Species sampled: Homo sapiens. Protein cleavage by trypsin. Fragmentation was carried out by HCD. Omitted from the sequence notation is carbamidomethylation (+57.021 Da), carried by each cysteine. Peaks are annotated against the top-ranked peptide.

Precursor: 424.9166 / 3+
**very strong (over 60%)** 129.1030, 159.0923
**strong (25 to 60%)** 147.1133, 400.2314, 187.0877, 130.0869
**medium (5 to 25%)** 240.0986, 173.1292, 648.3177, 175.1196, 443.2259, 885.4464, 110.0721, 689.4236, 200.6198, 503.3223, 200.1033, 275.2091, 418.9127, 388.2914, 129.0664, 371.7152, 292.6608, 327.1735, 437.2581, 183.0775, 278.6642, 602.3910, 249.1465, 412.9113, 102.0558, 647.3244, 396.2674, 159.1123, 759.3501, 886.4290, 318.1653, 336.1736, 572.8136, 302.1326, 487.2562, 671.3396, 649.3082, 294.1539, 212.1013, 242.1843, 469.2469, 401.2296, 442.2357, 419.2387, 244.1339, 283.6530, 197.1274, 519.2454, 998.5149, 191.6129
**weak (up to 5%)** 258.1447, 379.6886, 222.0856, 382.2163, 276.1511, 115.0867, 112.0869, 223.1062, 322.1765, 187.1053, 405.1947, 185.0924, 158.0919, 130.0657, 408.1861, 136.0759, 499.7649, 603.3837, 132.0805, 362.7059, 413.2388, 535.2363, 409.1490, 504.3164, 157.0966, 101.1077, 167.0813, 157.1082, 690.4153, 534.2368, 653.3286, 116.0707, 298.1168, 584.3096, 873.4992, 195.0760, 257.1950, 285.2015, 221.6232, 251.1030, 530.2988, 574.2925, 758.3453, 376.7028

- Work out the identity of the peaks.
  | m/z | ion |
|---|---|
| 147.1133 | y1 |
| 275.2091 | y2 |
| 388.2914 | y3 |
| 503.3223 | y4 |
| 602.3910 | y5 |
| 689.4236 | y6 |
| 873.4992 | y8 |
| 437.2581 | y8^2 |
| 285.2015 | b2 |
| 400.2314 | b3 |
| 200.6198 | b3^2 |
| 249.1465 | b4^2 |
| 584.3096 | b5 |
| 292.6608 | b5^2 |
| 671.3396 | b6 |
| 336.1736 | b6^2 |
| 885.4464 | b8 |
| 443.2259 | b8^2 |
| 998.5149 | b9 |
| 499.7649 | b9^2 |
| 129.1030 | y1-H2O |
| 130.0869 | y1-NH3 |
| 382.2163 | b3-H2O |
| 191.6129 | b3-H2O^2 |
| 283.6530 | b5-H2O^2 |
| 653.3286 | b6-H2O |
| 327.1735 | b6-H2O^2 |
| 376.7028 | b7-H2O^2 |
| 418.9127 | parent-H2O^3 |
| 419.2387 | parent-NH3^3 |
| 101.1077 | imm. K |
| 112.0869 | imm. R-NH3 |

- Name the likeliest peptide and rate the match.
  RKDPSSVDIKK, probability 99%